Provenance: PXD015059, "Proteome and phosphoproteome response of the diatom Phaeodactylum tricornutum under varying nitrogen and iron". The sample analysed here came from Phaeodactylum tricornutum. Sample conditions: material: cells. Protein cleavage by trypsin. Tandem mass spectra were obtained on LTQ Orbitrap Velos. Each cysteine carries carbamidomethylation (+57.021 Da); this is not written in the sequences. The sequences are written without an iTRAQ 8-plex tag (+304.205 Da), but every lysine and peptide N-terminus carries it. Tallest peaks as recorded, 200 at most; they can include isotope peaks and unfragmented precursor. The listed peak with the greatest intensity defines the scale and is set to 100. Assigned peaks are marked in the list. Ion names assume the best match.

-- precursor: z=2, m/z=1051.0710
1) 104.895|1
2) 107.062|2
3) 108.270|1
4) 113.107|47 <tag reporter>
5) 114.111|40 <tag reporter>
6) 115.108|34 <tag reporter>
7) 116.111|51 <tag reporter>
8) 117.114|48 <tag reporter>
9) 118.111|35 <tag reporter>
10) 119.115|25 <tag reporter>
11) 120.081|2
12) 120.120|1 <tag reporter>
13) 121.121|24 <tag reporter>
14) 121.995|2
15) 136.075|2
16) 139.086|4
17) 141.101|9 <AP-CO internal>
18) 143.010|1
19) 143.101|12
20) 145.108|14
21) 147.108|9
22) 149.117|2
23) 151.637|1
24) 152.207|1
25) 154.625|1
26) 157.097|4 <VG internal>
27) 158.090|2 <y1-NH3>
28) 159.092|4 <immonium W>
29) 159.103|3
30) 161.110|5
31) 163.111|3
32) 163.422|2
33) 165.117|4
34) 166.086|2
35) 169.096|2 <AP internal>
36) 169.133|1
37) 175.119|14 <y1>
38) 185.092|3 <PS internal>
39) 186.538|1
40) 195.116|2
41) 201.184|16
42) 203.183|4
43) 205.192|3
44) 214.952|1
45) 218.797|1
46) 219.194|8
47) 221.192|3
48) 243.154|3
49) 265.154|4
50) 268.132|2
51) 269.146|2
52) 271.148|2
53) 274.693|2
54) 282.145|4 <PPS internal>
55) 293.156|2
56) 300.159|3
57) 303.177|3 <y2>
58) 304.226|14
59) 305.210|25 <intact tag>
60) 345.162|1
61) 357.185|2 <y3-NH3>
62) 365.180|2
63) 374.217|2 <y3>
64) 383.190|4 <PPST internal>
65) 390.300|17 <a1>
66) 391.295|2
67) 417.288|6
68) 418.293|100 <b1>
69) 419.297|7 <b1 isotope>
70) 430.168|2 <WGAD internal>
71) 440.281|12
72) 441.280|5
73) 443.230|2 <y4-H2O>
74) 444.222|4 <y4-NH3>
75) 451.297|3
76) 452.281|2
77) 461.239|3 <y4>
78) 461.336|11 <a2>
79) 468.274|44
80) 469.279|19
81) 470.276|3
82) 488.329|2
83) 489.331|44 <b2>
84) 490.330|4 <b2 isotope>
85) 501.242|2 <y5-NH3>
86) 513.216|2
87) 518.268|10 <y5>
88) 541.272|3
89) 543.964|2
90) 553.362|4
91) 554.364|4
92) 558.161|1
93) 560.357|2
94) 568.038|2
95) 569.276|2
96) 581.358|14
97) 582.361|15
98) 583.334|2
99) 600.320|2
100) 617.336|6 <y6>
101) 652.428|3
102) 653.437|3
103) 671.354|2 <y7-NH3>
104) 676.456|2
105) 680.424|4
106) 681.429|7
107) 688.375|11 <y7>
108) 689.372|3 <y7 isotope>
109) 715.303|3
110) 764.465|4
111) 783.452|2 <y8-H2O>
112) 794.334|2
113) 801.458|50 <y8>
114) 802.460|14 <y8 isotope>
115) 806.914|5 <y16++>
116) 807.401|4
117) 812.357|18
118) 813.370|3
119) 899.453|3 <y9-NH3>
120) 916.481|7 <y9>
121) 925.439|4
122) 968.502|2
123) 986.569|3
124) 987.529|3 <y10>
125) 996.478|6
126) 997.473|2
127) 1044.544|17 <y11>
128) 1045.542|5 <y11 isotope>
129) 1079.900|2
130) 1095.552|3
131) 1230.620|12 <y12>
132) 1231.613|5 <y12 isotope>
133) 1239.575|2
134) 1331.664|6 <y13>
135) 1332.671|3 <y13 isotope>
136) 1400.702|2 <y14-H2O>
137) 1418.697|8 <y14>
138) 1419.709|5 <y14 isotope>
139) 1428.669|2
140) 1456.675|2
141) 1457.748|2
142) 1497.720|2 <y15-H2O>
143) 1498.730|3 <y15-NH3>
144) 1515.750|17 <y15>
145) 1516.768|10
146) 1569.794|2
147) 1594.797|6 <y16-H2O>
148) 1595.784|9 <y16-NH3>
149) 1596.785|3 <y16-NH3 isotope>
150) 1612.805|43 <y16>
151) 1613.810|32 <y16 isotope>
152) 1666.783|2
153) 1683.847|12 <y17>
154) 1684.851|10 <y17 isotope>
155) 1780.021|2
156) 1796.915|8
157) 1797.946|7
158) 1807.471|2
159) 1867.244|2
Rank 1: LAPPSTWGADIAVGSAQR [high]
PTMs: only the fixed ones; Calculated mass: 2100.1271 Da; Error: +0.2 ppm; Backbone bonds with an ion: 17 of 17; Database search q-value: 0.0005; From protein: Glycine cleavage system P protein (GDCP, B7G5Z8); Order not shown by the fragments: none